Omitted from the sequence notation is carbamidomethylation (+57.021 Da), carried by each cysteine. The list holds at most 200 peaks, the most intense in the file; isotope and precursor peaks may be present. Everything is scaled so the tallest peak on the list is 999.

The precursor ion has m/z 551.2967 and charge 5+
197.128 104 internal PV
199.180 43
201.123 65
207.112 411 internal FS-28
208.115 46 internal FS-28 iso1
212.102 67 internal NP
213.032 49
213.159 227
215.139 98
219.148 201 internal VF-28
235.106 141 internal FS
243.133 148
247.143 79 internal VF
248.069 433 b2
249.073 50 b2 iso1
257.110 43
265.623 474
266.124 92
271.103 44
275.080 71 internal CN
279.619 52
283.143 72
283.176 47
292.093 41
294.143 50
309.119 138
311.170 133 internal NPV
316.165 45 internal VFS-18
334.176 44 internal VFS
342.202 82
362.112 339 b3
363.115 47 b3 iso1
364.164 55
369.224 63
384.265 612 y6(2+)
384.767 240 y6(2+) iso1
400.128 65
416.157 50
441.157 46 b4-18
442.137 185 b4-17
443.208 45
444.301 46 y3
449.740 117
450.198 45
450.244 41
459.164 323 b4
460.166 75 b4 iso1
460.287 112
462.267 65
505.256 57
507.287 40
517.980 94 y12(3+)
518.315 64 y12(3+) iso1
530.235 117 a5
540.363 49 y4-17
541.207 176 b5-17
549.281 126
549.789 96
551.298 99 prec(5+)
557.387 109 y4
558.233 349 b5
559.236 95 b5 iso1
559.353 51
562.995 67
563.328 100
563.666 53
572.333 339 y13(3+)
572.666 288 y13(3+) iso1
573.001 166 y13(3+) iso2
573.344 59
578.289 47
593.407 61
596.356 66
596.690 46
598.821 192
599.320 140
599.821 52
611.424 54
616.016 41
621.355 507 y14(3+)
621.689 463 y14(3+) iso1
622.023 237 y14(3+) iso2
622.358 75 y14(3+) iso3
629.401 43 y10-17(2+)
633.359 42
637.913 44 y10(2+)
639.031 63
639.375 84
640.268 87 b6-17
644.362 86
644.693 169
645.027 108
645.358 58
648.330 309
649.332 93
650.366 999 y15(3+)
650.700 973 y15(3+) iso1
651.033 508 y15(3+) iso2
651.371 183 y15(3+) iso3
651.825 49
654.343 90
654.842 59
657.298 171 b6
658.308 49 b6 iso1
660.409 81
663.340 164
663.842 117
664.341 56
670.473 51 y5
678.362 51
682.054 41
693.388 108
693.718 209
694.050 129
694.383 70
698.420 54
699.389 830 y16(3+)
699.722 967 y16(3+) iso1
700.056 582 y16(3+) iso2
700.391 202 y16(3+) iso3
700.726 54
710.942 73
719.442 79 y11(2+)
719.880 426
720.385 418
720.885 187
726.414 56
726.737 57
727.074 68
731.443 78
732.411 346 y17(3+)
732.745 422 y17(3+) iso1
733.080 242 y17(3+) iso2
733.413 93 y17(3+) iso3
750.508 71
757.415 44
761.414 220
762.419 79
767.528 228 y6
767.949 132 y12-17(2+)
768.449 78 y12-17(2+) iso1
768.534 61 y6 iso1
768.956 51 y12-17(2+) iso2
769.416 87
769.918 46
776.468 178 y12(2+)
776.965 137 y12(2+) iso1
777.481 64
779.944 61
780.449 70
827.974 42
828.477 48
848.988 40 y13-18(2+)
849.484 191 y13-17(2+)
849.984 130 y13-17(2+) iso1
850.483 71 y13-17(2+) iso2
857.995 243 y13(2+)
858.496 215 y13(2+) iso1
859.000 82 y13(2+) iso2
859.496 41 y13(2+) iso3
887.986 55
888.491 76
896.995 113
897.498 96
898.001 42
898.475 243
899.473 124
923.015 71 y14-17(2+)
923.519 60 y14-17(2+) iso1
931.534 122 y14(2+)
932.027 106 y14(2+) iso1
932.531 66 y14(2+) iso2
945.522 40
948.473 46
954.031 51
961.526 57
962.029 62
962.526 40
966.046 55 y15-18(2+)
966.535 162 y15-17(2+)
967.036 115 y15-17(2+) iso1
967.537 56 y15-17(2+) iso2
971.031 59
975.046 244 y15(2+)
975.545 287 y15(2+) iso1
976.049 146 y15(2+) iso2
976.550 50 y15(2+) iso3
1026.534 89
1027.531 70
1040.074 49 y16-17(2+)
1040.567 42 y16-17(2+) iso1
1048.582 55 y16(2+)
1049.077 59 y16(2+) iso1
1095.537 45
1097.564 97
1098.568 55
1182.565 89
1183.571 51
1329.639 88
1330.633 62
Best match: SCNPVVFSFYNYLRTHPLLIRR
Confidence: 99%
Modifications: only the fixed ones | Theoretical neutral mass: 2751.4431 Da | Explained intensity: 63% | Backbone bonds with an ion: 15 of 21 | Protein match: DmX-like protein 2 (Dmxl2, Q8BPN8) | Position in protein: 1831-1852 | Taxon: Mus musculus | Observed mass: 2751.447 Da

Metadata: Species: Mus musculus. Conditions of this sample: genotype: wild type. Proteins were digested with trypsin. Instrument used: Q Exactive Plus. Fragmentation used: HCD.